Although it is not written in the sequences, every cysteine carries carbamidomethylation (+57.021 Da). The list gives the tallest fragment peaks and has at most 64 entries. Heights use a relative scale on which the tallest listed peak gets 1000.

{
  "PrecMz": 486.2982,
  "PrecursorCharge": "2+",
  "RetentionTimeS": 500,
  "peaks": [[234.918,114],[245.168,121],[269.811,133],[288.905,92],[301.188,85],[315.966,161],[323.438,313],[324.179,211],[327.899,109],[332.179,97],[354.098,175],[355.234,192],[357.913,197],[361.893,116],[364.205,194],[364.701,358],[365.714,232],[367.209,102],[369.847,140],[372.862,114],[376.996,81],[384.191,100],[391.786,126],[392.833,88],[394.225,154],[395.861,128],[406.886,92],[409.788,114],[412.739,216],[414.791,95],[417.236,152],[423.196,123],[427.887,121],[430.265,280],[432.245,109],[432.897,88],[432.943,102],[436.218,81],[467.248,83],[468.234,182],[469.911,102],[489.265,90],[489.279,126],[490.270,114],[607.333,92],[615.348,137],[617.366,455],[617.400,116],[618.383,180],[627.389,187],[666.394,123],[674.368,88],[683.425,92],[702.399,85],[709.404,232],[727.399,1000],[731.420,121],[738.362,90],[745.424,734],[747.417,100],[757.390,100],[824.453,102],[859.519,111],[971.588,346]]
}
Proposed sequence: LIQKGSTPK, probability 98%
Mods: none; Explained intensity: 34%; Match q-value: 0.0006; Organism: Brucella abortus
Interpreted peaks: b3 355.23 | y7-H2O++ 364.21 | y7-NH3++ 364.70 | y4 432.25 | y5 489.27 | y6 617.37 | b6 627.39 | y7-H2O 727.40 | y7 745.42 | prec 971.59

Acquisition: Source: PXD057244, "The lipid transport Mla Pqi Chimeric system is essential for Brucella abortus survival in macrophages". Organism: Brucella abortus. Protease for the digest: trypsin. Recorded on timsTOF Pro.